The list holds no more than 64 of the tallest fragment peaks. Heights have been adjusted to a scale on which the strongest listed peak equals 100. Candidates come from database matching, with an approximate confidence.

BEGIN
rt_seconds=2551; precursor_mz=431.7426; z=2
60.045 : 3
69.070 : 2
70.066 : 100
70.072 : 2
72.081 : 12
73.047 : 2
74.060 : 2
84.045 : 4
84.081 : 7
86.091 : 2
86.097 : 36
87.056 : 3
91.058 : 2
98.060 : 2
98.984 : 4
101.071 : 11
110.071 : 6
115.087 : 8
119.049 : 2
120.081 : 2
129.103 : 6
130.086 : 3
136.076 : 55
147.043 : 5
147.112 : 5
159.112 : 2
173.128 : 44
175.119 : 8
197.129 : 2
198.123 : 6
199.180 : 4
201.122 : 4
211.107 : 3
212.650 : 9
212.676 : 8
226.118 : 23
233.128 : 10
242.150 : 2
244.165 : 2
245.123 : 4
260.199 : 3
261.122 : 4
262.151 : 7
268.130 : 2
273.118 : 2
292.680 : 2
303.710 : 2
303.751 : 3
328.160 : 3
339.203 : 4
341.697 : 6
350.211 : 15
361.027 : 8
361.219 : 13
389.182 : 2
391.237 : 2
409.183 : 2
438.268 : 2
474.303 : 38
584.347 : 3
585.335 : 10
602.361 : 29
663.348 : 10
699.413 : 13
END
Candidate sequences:
  YPQLVSR [secure]
Molecular formula: C39H63N11O11
Bonds covered: 6 of 6
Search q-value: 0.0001
From protein: Peptidase T (pepT, A0ABN9YQ02)
Location: 5-11
Protein's organism: Fructobacillus tropaeoli
Annotated peaks:
- 175.119: y1 +R
- 262.151: y2 +S
- 361.219: y3 +V
- 474.303: y4 +L
- 602.361: y5 +Q
- 699.413: y6 +P
- 350.211: y6++
- 261.122: b2 +YP
- 389.182: b3 +Q
- 245.123: y2-NH3
- 584.347: y5-H2O
- 585.335: y5-NH3
- 292.680: y5-H2O++
- 341.697: y6-NH3++
- 233.128: a2
- 198.123: internal-PQ-CO
- 226.118: internal-PQ
- 242.150: internal-QL
- 339.203: internal-PQL
- 438.268: internal-PQLV
- 60.045: immonium S
- 70.066: immonium P
- 72.081: immonium V
- 84.045: immonium Q-NH3
- 86.097: immonium L/I
- 101.071: immonium Q
- 136.076: immonium Y

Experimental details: The sample analysed here came from Fructobacillus tropaeoli. Sample details: strain: CRL 2034; material: cell-free extract; medium: MRSf; time: 24 h growth; extract: size-exclusion chromatography selenium peak fraction, trypsin digest. Peptides were generated by digestion with trypsin. The instrument was Q Exactive HF, and the fragmentation method was HCD.